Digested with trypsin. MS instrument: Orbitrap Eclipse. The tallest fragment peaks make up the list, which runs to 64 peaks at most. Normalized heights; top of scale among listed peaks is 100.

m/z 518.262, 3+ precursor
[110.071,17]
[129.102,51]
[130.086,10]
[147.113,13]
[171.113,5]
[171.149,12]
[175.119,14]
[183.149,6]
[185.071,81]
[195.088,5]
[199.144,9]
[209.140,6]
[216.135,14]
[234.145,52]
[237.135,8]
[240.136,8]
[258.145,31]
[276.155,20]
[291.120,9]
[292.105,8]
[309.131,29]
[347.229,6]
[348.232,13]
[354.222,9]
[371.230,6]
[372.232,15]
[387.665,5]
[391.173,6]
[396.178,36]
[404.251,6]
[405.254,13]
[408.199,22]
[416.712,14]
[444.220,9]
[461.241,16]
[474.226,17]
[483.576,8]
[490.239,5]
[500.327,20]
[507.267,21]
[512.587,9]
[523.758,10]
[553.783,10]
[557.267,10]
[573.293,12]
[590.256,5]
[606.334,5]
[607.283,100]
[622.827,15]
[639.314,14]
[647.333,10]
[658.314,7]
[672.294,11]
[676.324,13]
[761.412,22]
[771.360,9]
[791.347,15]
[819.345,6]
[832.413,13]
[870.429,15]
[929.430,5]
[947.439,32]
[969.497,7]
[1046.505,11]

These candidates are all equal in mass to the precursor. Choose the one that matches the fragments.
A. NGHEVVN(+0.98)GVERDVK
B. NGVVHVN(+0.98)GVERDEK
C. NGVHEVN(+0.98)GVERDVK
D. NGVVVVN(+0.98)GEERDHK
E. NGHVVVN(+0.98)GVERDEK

It's E: NGHVVVN(+0.98)GVERDEK. Matched b and y ions per candidate: 3 for A, 12 for B, 3 for C, 1 for D and 16 for E.

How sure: 0.99
What each peak is:
y1-H2O 129.102
y8 947.439
y2-H2O 258.145
b3 309.131
b4 408.199
b5 507.267
y2 276.155
immonium H 110.071
y8^2 474.226
y12^3 461.241
y11^2 622.827
y7^2 416.712
b12^2 639.314
y5 676.324
y7 832.413
y1 147.113
y10^2 573.293
y9 1046.505
y9^2 523.758
y1-NH3 130.086
b3-H2O 291.120
parent-NH3^3 512.587
b3-NH3 292.105
y5-H2O 658.314
b4-NH3 391.173
b5-NH3 490.239
y8-H2O 929.430
b6 606.334